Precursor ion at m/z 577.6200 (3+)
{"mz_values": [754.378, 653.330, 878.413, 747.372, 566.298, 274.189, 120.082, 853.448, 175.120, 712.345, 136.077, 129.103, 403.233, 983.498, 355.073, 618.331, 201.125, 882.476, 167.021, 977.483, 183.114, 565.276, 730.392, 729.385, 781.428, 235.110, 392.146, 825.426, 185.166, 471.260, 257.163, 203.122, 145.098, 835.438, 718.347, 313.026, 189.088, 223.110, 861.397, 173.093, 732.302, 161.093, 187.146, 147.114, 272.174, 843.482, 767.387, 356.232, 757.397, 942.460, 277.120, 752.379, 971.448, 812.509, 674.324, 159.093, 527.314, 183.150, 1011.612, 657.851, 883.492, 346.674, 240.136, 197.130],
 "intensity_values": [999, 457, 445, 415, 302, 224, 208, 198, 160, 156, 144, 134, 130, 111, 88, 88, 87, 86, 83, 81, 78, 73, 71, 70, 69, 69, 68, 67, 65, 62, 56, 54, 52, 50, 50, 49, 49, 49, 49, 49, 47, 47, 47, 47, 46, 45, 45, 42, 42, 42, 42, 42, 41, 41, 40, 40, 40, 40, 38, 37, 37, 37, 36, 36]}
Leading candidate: KQVDFEMVTSYEVR - 90%
Chemical formula: C76H119N19O25S
Error: +2.1 ppm
Bonds covered: 12 of 13
Protein: Protocadherin beta-16 (PCDHB16, Q9NRJ7)
Residues: 305-318
Neutral mass: 1729.838 Da
Fragment assignments: 754.378 (y6), 653.330 (y5), 878.413 (b7), 747.372 (b6), 566.298 (y4), 274.189 (y2), 120.082 (imm F), 853.448 (y7), 175.120 (y1), 136.077 (imm Y), 403.233 (y3), 618.331 (b5), 201.125 (internal-VT), 977.483 (b8), 183.114 (internal-VT-H2O), 392.146 (internal-DFE), 471.260 (b4), 257.163 (b2), 835.438 (y7-H2O), 189.088 (internal-TS), 161.093 (internal-TS-CO), 356.232 (b3), 277.120 (internal-FE), 240.136 (b2-NH3)

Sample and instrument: The biological material was derived from Homo sapiens. Peptides were produced with trypsin as the protease. MS2 fragmentation method: HCD.